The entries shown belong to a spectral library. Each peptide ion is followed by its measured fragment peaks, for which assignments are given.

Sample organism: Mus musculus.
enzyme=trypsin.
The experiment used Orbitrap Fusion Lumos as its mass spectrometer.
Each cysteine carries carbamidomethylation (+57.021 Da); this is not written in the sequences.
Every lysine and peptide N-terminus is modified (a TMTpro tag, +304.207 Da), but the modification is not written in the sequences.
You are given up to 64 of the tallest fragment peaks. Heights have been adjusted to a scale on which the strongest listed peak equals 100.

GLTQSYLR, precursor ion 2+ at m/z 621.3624
(1087.543 48%); (1085.595 71%); (1082.525 12%); (1081.583 9%); (1070.521 6%)
(1068.574 10%); (1068.505 2%); (1013.500 3%); (1012.553 3%); (924.500 4%)
(921.429 2%); (823.430 43%); (809.472 2%); (805.419 2%); (791.458 6%) b5
(773.447 4%) b5-H2O; (704.426 3%) b4; (696.388 14%); (695.385 3%); (668.394 3%)
(660.366 3%); (590.346 3%); (583.304 15%); (582.303 2%); (576.368 3%) b3
(555.310 3%); (547.284 3%); (541.270 2%); (538.298 2%) y4; (512.274 3%)
(475.320 5%) b2; (451.320 8%); (434.200 5%); (420.242 11%); (419.240 2%)
(417.173 7%); (405.209 6%); (362.236 3%) b1; (354.142 2%); (323.225 7%)
(319.172 100%); (305.214 7%) intact tag; (302.146 6%); (301.162 7%); (284.135 4%)
(277.155 5%); (271.176 4%) y2-NH3; (262.151 3%); (254.125 4%); (251.103 2%)
(249.160 3%); (245.124 3%); (235.144 3%); (232.177 2%); (230.170 11%)
(230.114 2%); (217.082 2%); (175.119 42%) y1; (158.092 15%) y1-NH3; (136.076 16%) imm Y
(116.070 4%); (115.086 2%); (112.087 4%) imm R-NH3; (110.071 8%)
Match confidence: 99%

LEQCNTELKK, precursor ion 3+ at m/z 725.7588
(2176.264 10%); (2020.140 20%); (1868.014 5%); (1864.016 20%); (1861.004 7%)
(1856.000 6%); (1846.984 5%); (1293.730 100%); (1292.633 7%); (1277.713 7%)
(1220.689 7%); (1179.562 8%) b7; (1032.560 18%); (1017.551 5%); (1008.569 6%)
(999.547 5%); (911.505 15%); (876.510 9%); (841.586 7%); (833.467 11%)
(832.464 5%); (807.435 4%); (783.466 9%); (782.463 6%); (754.467 5%)
(727.405 14%); (675.398 9%) b3; (669.399 11%); (668.397 5%); (628.337 44%)
(618.397 30%); (588.310 5%); (564.330 5%); (547.341 12%) b2; (538.352 27%)
(500.282 6%); (499.295 6%); (490.339 26%) y3-NH3²⁺; (489.335 11%); (451.320 49%) y1
(442.273 8%); (418.299 79%) b1; (398.717 4%); (390.304 43%) a1; (388.288 24%)
(323.225 6%); (321.209 9%); (305.215 76%) intact tag; (304.230 4%); (300.675 7%)
(272.172 6%); (250.151 8%); (248.194 6%); (232.177 17%); (230.170 58%)
(221.640 18%); (207.643 9%); (181.587 5%); (178.166 5%); (175.119 20%)
(173.150 8%); (158.092 4%); (136.076 7%); (110.071 12%)
Match confidence: 99%